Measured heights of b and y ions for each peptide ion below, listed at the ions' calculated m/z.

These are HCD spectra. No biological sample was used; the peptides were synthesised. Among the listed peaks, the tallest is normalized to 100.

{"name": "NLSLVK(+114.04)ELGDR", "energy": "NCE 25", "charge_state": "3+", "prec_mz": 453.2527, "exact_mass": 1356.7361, "MZ": [175.119, 228.134, 230.629, 290.146, 315.166, 347.167, 416.220, 428.250, 460.251, 465.754, 522.296, 527.319, 565.812, 589.294, 622.354, 831.432, 898.499, 930.500], "rel_int": [9, 39, 4, 5, 6, 73, 38, 6, 47, 54, 20, 5, 100, 55, 18, 35, 4, 19], "ann": ["y1+", "b2+", "y4++", "y2+", "b3+", "y3+", "y6++", "b4+", "y4+", "y7++", "y8++", "b5+", "y9++", "y5+", "y10++", "y6+", "b7+", "y7+"]}

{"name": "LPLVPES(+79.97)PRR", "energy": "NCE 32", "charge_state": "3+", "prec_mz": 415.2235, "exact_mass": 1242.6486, "MZ": [175.119, 211.144, 214.640, 324.228, 411.187, 423.297, 428.273, 460.721, 595.271, 821.367, 920.435], "rel_int": [31, 100, 51, 4, 31, 3, 7, 10, 4, 28, 2], "ann": ["y1+", "b2+", "y3++", "b3+", "y6++", "b4+", "y3+", "y7++", "y4+", "y6+", "y7+"]}

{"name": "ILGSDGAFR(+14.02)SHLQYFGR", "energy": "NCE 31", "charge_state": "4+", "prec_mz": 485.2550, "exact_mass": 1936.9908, "MZ": [175.119, 227.175, 232.140, 379.209, 392.211, 484.921, 523.264, 542.272, 543.277, 552.274, 571.281, 589.315, 608.976, 662.849, 670.331, 698.368, 698.870, 726.878, 783.415, 784.392, 827.908, 856.419], "rel_int": [5, 24, 3, 16, 5, 45, 22, 53, 15, 34, 93, 5, 20, 35, 61, 13, 16, 94, 37, 100, 44, 85], "ann": ["y1+", "b2+", "y2+", "y3+", "y6++", "y12+++", "y13+++", "y4+", "b6+", "y14+++", "y15+++", "y9++", "y16+++", "y10++", "y5+", "y11++", "b13++", "y12++", "y6+", "y13++", "y14++", "y15++"]}

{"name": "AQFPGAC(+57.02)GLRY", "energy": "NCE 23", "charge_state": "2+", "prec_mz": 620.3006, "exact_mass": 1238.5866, "MZ": [182.081, 200.103, 338.182, 347.171, 447.219, 508.288, 520.753, 529.764, 572.283, 584.782, 668.318, 739.356, 796.377, 893.430, 1040.498], "rel_int": [1, 64, 2, 33, 47, 2, 71, 3, 2, 2, 5, 2, 7, 100, 35], "ann": ["y1+", "b2+", "y2+", "b3+", "y8++", "y4+", "y9++", "b10++", "b6+", "y10++", "y5+", "y6+", "y7+", "y8+", "y9+"]}

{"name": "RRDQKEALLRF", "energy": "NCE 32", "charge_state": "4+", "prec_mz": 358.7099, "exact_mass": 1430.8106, "MZ": [157.108, 166.086, 214.622, 271.816, 278.651, 295.495, 313.210, 322.187, 342.699, 407.220, 428.236, 435.271, 442.738, 499.281, 548.355, 556.295, 619.393, 748.435], "rel_int": [6, 5, 41, 6, 12, 6, 2, 27, 39, 32, 7, 100, 16, 5, 36, 8, 18, 4], "ann": ["b2++", "y1+", "b3++", "b6+++", "b4++", "b7+++", "b2+", "y2+", "b5++", "b6++", "b3+", "y3+", "b7++", "b8++", "y4+", "b4+", "y5+", "y6+"]}

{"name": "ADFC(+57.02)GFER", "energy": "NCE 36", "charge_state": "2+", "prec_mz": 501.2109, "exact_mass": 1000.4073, "MZ": [175.119, 187.071, 304.162, 334.140, 334.645, 408.179, 451.230, 494.170, 508.251, 668.282, 815.350, 930.377], "rel_int": [27, 15, 8, 5, 6, 1, 8, 3, 100, 93, 41, 12], "ann": ["y1+", "b2+", "y2+", "b3+", "y5++", "y6++", "y3+", "b4+", "y4+", "y5+", "y6+", "y7+"]}